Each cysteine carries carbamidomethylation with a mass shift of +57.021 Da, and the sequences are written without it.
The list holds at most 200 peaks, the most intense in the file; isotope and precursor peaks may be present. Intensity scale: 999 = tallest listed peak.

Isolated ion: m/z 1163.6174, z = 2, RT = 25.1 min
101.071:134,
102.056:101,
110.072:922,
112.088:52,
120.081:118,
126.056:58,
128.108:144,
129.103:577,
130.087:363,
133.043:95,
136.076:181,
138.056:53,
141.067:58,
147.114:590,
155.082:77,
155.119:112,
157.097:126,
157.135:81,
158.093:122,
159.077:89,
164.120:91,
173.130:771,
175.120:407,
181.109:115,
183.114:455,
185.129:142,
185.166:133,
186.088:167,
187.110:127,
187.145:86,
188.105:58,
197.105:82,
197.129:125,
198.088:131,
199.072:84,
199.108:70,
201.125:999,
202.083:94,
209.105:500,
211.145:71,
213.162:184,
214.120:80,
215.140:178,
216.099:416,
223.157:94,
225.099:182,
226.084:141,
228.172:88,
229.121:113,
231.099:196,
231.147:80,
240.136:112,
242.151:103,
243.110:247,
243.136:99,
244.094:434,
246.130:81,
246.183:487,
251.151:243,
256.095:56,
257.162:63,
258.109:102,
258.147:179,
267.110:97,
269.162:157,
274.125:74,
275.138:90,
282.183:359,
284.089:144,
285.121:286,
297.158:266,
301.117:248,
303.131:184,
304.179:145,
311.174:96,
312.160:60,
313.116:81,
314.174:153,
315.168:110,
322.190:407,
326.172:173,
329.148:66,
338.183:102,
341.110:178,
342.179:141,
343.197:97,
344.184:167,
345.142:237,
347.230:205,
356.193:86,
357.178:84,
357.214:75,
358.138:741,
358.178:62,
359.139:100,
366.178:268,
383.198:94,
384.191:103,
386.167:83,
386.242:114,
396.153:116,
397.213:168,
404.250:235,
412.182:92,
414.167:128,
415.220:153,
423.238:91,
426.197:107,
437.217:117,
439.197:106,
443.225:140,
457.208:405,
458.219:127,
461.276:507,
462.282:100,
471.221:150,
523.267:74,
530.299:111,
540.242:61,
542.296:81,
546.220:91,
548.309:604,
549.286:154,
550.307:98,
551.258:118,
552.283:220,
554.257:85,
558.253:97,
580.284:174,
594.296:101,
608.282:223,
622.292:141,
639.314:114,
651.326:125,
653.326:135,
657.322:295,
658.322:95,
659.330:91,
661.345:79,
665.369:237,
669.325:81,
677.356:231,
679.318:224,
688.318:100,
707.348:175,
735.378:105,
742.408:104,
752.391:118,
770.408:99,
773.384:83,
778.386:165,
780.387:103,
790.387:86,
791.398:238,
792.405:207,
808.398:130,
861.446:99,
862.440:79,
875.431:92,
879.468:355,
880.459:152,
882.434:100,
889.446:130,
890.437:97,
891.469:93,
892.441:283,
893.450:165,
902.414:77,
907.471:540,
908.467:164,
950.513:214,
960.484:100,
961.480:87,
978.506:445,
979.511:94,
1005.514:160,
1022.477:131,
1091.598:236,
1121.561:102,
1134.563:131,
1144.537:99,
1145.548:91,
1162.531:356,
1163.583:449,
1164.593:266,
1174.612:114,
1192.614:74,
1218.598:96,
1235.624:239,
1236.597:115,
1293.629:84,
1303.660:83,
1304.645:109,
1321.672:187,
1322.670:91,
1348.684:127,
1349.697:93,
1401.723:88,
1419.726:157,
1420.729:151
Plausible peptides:
- VTVGGQDLHAITEITNESGGTVK - 99%
Mods: none | Chemical formula: C98H164N28O37 | Matched intensity: 63% | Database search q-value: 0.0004 | Observed mass: 2325.220 Da
Annotated peaks:
m/z 101.071: immonium Q
m/z 102.056: immonium E
m/z 110.072: immonium H
m/z 129.103: y1-H2O
m/z 130.087: y1-NH3
m/z 141.067: internal GT-H2O
m/z 147.114: y1
m/z 157.097: internal VG
m/z 157.135: internal AI-CO
m/z 158.093: internal GQ-CO
m/z 159.077: internal GT
m/z 173.130: a2
m/z 181.109: internal HA-CO
m/z 183.114: b2-H2O
m/z 185.129: internal AI
m/z 186.088: internal GQ
m/z 187.145: internal IT-CO
m/z 188.105: internal TN-CO
m/z 197.129: internal IT-H2O
m/z 198.088: internal TN-H2O
m/z 201.125: b2
m/z 202.083: internal SGG
m/z 209.105: internal HA
m/z 214.120: internal VGG
m/z 215.140: internal IT
m/z 216.099: internal TN
m/z 223.157: internal LH-CO
m/z 228.172: y2-H2O
m/z 229.121: internal DL
m/z 231.099: internal TE
m/z 240.136: internal TVG-H2O
m/z 243.110: internal GGQ
m/z 243.136: internal EI
m/z 244.094: internal QD
m/z 246.183: y2
m/z 251.151: internal LH
m/z 258.147: internal TVG
m/z 282.183: b3-H2O
m/z 301.117: internal GQD
m/z 303.131: internal SGGT
m/z 315.168: internal TVGG
m/z 322.190: internal LHA
m/z 326.172: internal ITE-H2O
m/z 342.179: internal VGGQ
m/z 344.184: internal ITE
m/z 345.142: internal TNE
m/z 347.230: y3
m/z 357.178: internal QDL
m/z 357.214: b4
m/z 358.138: internal GGQD
m/z 359.139: internal GGQD isotope
m/z 366.178: internal DLH
m/z 386.242: y4-H2O
m/z 404.250: y4
m/z 415.220: internal AITE
m/z 423.238: internal HAIT
m/z 437.217: internal DLHA
m/z 461.276: y5
m/z 462.282: y5 isotope
m/z 530.299: y6-H2O
m/z 542.296: b6
m/z 548.309: y6
m/z 639.314: b7-H2O
m/z 657.322: b7
m/z 658.322: b7 isotope
m/z 661.345: b13++
m/z 677.356: y7
m/z 742.408: a8
m/z 752.391: b8-H2O
m/z 770.408: b8
m/z 773.384: y8-H2O
m/z 791.398: y8
m/z 792.405: y8 isotope
m/z 875.431: y9-NH3
m/z 879.468: a9
m/z 889.446: b9-H2O
m/z 890.437: b9-NH3
m/z 892.441: y9
m/z 893.450: y9 isotope
m/z 907.471: b9
m/z 908.467: b9 isotope
m/z 950.513: a10
m/z 960.484: b10-H2O
m/z 961.480: b10-H2O isotope
m/z 978.506: b10
m/z 979.511: b10 isotope
m/z 1005.514: y10
m/z 1091.598: b11
m/z 1134.563: y11
m/z 1174.612: b12-H2O
m/z 1218.598: y12-NH3
m/z 1235.624: y12
m/z 1303.660: b13-H2O
m/z 1304.645: b13-NH3
m/z 1321.672: b13
m/z 1322.670: b13 isotope
m/z 1348.684: y13
m/z 1349.697: y13 isotope
m/z 1401.723: y14-H2O
m/z 1419.726: y14
m/z 1420.729: y14 isotope

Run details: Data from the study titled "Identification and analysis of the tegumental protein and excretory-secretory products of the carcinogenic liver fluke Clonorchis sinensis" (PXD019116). Species listed for the study: Rattus norvegicus and Clonorchis sinensis. Experimental condition: time: adult stage. The peptides come from proteins digested with trypsin. Measurements were performed with LTQ Orbitrap Elite as the instrument.